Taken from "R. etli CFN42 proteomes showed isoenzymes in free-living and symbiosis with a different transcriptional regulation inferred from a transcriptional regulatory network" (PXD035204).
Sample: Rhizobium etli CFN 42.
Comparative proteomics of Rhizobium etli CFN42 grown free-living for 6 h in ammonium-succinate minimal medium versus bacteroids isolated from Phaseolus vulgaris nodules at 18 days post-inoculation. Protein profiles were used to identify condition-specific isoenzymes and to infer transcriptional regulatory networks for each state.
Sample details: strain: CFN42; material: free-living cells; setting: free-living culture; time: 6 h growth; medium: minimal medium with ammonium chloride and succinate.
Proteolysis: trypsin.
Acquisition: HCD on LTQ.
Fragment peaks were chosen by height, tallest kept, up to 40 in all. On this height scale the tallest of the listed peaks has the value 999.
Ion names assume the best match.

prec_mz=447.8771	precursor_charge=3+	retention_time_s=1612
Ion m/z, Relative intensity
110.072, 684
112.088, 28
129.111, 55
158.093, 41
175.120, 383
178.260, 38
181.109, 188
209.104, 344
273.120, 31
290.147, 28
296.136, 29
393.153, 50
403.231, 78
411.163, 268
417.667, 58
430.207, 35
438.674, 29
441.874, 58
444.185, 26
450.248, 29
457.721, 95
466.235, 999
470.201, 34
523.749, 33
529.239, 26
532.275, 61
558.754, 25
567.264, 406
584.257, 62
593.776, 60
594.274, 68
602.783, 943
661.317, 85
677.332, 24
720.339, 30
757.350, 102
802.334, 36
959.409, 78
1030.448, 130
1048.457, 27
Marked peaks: 175.120: y1+; 290.147: y2+; 403.231: y3+; 532.275: y4+; 661.317: y5+; 466.235: y7++; 523.749: y8++; 567.264: y9++; 602.783: y10++; 209.104: b2+; 296.136: b3+; 411.163: b4+; 470.201: b8++; 584.257: b10++; 158.093: y1-NH3+; 273.120: y2-NH3+; 457.721: y7-NH3++; 558.754: y9-NH3++; 593.776: y10-H2O++; 594.274: y10-NH3++; 393.153: b4-H2O+; 181.109: a2+; 441.874: p-H2O+++; 529.239: int NREE; 110.072: imm(H); 112.088: imm(R-NH3)
Ranking:
1. HASDNREELDR 99%
Chemical formula: C52H84N20O22
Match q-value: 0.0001
Order not shown by the fragments: N5-R6